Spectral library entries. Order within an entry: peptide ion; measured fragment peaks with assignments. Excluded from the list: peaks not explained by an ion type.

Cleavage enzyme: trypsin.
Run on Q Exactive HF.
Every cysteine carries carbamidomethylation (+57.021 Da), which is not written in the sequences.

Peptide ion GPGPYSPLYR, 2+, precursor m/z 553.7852
127.086|93 <a2>
136.075|62 <Imm-Y>
155.081|67 <b2>
175.118|72 <y1>
212.103|48 <b3>
448.236|11 <y7²⁺>
544.779|62 <p-H2O²⁺>
548.317|67 <y4>
635.349|60 <y5>
798.411|44 <y6>
895.463|39 <y7>
952.489|100 <y8>
Est. probability: 99%